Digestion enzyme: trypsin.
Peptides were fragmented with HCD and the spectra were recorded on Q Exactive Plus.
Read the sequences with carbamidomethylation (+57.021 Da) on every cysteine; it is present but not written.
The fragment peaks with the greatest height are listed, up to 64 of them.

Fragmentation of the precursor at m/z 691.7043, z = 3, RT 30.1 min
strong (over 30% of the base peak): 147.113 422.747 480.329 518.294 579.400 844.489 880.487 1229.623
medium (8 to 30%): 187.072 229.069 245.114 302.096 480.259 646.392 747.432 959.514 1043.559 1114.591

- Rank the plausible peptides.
  RIPIVADDYADPTKGSGAVK - secure

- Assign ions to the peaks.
  147.113: y1
187.072: internal AD
302.096: internal ADD
422.747: y9(2+)
480.259: y10(2+)
480.329: b4
518.294: y6
579.400: b5
646.392: y7
747.432: y8
844.489: y9
880.487: b8
959.514: y10
1043.559: b9
1114.591: b10
1229.623: b11

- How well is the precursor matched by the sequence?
  The m/z calculates to 691.7040, so the error is +0.4 ppm.

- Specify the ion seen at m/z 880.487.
  Ion: b8. m/z: 880.487. Corresponds to the first 8 residues (RIPIVADD), charge 1+.

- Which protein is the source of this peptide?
  Valine--tRNA ligase (valS, Q9A8N3), residues 273 to 292.